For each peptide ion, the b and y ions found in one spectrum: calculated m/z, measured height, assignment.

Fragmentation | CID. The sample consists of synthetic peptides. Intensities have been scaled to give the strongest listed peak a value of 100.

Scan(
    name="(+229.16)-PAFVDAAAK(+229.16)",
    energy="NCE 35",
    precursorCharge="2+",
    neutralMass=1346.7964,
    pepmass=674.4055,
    msms=[(327.223, 1, "b(1)"), (376.276, 43, "y(1)"), (398.260, 24, "b(2)"), (402.245, 2, "y(6)^2+"), (447.313, 31, "y(2)"), (475.779, 6, "y(7)^2+"), (511.298, 3, "y(8)^2+"), (518.350, 21, "y(3)"), (545.328, 38, "b(3)"), (589.387, 100, "y(4)"), (644.397, 38, "b(4)"), (704.414, 34, "y(5)"), (759.424, 86, "b(5)"), (803.482, 28, "y(6)"), (830.461, 16, "b(6)"), (901.498, 19, "b(7)"), (950.551, 18, "y(7)"), (972.535, 15, "b(8)"), (1021.588, 6, "y(8)")]
)

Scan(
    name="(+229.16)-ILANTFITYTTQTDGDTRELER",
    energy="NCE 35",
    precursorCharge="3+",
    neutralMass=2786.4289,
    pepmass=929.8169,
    msms=[(343.254, 16, "b(1)"), (351.698, 1, "y(5)^2+"), (402.222, 98, "y(6)^2+"), (417.246, 9, "y(3)"), (456.338, 6, "b(2)"), (459.736, 2, "y(7)^2+"), (488.246, 100, "y(8)^2+"), (527.375, 8, "b(3)"), (545.760, 1, "y(9)^2+"), (546.288, 10, "y(4)"), (596.284, 1, "y(10)^2+"), (641.418, 11, "b(4)"), (660.313, 4, "y(11)^2+"), (710.837, 4, "y(12)^2+"), (742.466, 12, "b(5)"), (761.361, 3, "y(13)^2+"), (803.437, 15, "y(6)"), (842.892, 5, "y(14)^2+"), (889.534, 27, "b(6)"), (893.416, 10, "y(15)^2+"), (918.464, 11, "y(7)"), (949.958, 3, "y(16)^2+"), (975.485, 18, "y(8)"), (1002.619, 17, "b(7)"), (1023.492, 3, "y(17)^2+"), (1074.016, 8, "y(18)^2+"), (1090.512, 2, "y(9)"), (1103.666, 9, "b(8)"), (1121.581, 7, "b(18)^2+"), (1131.038, 14, "y(19)^2+"), (1166.556, 27, "y(20)^2+"), (1186.103, 9, "b(19)^2+"), (1191.560, 2, "y(10)"), (1223.098, 61, "y(21)^2+"), (1242.645, 8, "b(20)^2+"), (1266.729, 4, "b(9)"), (1307.166, 56, "b(21)^2+"), (1367.777, 6, "b(10)"), (1468.825, 1, "b(11)"), (1596.883, 3, "b(12)"), (1684.777, 2, "y(14)"), (1812.958, 34, "b(14)"), (1985.006, 12, "b(16)")]
)

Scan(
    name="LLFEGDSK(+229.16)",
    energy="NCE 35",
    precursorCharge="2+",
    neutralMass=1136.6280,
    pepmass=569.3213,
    msms=[(227.175, 12, "b(2)"), (374.244, 11, "b(3)"), (376.276, 27, "y(1)"), (382.703, 2, "y(5)^2+"), (456.237, 100, "y(6)^2+"), (463.308, 26, "y(2)"), (503.286, 21, "b(4)"), (512.779, 6, "y(7)^2+"), (560.308, 65, "b(5)"), (578.335, 13, "y(3)"), (635.356, 57, "y(4)"), (675.335, 17, "b(6)"), (762.367, 11, "b(7)"), (764.399, 30, "y(5)"), (911.467, 23, "y(6)")]
)